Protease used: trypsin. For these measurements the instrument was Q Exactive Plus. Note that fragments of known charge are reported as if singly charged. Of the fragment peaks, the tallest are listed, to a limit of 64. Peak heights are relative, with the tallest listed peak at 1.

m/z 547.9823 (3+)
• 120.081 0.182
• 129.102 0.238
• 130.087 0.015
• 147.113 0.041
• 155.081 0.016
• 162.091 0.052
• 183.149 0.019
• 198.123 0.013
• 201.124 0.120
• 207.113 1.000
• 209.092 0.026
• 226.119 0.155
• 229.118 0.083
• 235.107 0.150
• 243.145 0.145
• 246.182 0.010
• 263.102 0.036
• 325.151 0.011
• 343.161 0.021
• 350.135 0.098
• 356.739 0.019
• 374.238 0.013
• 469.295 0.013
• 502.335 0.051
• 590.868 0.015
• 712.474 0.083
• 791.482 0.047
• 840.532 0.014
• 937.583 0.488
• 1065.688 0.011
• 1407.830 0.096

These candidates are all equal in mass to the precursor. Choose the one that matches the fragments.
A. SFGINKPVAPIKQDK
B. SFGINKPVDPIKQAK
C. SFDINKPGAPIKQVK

Answer: C

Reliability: near certain, 99%
Peaks accounted for: {"120.081": "F immonium", "129.102": "y1-H2O", "130.087": "y1-NH3", "147.113": "y1", "155.081": "internal-PG", "201.124": "internal-DI-CO", "207.113": "a2", "226.119": "internal-PGA", "229.118": "internal-DI", "235.107": "b2", "243.145": "internal-NK", "246.182": "y2", "263.102": "internal-FD", "343.161": "internal-DIN", "350.135": "b3", "356.739": "y6^2", "374.238": "y3", "469.295": "y9^2", "502.335": "y4", "712.474": "y6", "840.532": "y8", "937.583": "y9", "1065.688": "y10", "1407.830": "y13"}